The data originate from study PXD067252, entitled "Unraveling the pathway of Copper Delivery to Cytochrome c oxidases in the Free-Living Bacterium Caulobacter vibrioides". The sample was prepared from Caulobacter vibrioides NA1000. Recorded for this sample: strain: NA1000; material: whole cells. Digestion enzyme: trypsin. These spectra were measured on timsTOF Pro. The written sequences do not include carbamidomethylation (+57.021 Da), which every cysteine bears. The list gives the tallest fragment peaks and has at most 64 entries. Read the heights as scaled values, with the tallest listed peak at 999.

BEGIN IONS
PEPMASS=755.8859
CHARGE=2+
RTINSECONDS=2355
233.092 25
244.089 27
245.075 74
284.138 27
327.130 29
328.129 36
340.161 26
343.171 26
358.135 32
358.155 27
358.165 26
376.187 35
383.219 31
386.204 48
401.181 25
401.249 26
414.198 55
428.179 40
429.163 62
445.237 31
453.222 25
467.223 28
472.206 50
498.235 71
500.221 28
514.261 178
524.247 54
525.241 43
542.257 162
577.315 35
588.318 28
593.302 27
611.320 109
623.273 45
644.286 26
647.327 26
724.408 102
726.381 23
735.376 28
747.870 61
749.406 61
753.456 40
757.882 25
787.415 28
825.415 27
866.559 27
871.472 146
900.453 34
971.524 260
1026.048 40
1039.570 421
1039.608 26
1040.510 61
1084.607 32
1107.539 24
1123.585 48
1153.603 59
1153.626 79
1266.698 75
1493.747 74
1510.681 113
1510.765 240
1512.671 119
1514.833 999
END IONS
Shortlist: {"DQ(deam)INPAFLLDHAR": 0.95}
Mods: deamidation on Q2
Elemental formula: C67H103N19O21
Calculated monoisotopic mass: 1509.7576 Da
Precursor mass error: -0.2 ppm
Cleavages seen: 8 of 12
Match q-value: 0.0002
Protein match: N-succinylarginine dihydrolase 1 (astB1, Q9AAL4)
Protein positions: 368-380
Species: Caulobacter vibrioides
Order not shown by the fragments: D1-Q2, P5-A6, H11-R13
Fragment matches: 245.075 -> b2, 358.165 -> b3, 383.219 -> y3, 472.206 -> b4, 498.235 -> y4, 577.315 -> y10^2+, 611.320 -> y5, 623.273 -> b6-NH3, 724.408 -> y6, 871.472 -> y7, 900.453 -> b8, 1039.570 -> y9, 1153.603 -> y10, 1266.698 -> y11, 1510.765 -> precursor